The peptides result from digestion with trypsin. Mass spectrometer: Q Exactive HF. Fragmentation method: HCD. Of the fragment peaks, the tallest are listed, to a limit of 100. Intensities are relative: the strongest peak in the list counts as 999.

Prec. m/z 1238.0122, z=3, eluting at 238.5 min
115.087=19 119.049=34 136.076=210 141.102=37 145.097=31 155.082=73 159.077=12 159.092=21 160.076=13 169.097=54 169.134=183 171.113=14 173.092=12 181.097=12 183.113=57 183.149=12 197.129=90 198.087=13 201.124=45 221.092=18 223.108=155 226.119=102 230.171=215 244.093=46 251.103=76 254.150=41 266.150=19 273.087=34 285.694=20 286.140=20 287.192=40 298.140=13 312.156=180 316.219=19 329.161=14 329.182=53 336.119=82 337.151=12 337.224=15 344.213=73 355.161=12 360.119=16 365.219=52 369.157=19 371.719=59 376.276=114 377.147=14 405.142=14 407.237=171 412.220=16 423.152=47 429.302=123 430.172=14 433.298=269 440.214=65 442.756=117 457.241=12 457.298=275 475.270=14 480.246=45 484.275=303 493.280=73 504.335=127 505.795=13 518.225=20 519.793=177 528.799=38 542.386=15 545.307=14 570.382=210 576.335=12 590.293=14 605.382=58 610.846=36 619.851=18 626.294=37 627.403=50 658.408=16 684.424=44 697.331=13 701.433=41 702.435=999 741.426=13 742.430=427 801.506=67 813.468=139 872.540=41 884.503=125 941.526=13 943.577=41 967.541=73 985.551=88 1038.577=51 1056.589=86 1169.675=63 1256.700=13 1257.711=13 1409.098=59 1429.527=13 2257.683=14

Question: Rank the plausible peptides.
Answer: (+229.16)-GGILGDAATALSYGDLSAIPAPVDQWAAVPTAGK(+229.16) [99%]

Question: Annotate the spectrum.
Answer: Y immonium at 136.076; internal PA-CO at 141.102; internal AT-CO at 145.097; internal AT-H2O at 155.082; internal SA at 159.077; W immonium at 159.092; internal PA at 169.097; internal PV-CO at 169.134; internal GI at 171.113; internal AT at 173.092; internal LS-H2O at 183.113; internal PV at 197.129; internal LS at 201.124; internal YG at 221.092; internal SY-CO at 223.108; intact tag at 230.171; internal DQ at 244.093; internal SY at 251.103; internal PAP at 266.150; internal LGD at 286.140; b1 at 287.192; internal PVD at 312.156; a2 at 316.219; internal WAA at 329.161; internal YGD at 336.119; b2 at 344.213; internal PAPV at 365.219; y1 at 376.276; internal SYGD at 423.152; a3 at 429.302; internal DQW at 430.172; y2 at 433.298; internal PVDQ at 440.214; b3 at 457.298; internal PAPVD at 480.246; y3 at 504.335; a4 at 542.386; b4 at 570.382; y4 at 605.382; internal PVDQW at 626.294; b5 at 627.403; y5-H2O at 684.424; internal PVDQWA at 697.331; y5 at 702.435; b6 at 742.430; y6 at 801.506; b7 at 813.468; y7 at 872.540; b8 at 884.503; y8 at 943.577; b9-H2O at 967.541; b9 at 985.551; b10-H2O at 1038.577; b10 at 1056.589; b11 at 1169.675; b12 at 1256.700; y10 at 1257.711

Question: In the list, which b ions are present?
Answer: b1, b2, b3, b4, b5, b6, b7, b8, b9, b10, b11 and b12.